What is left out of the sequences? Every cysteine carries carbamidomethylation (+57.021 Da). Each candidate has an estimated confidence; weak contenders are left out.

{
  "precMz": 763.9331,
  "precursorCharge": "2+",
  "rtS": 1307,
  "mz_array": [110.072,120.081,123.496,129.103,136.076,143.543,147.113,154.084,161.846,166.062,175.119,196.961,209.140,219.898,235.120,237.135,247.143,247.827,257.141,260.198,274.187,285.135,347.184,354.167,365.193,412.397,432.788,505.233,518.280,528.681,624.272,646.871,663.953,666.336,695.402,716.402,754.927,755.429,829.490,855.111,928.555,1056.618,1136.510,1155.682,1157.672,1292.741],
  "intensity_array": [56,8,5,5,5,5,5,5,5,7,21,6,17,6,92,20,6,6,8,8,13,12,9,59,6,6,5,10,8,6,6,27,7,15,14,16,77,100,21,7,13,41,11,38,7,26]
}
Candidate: HPHVQVIAGNVVTR (prob. 0.99)
Molecular formula: C67H111N23O18; Backbone bonds with an ion: 8 of 13; Neutral mass: 1525.852 Da
Fragment ions:
mz,ion
175.119,y1 +R
716.402,y7
829.490,y8 +I
928.555,y9 +V
1056.618,y10 +Q
1155.682,y11 +V
1292.741,y12 +H
646.871,y12++
695.402,y13++ +P
235.120,b2 +HP
354.167,b3-H2O
518.280,b10-H2O++
754.927,precursor-H2O++
209.140,int HV-CO
237.135,int HV
365.193,int HVQ
110.072,immonium H
755.429,precursor-H2O++ isotope

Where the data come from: Digestion: trypsin. The peptide ions were fragmented by HCD.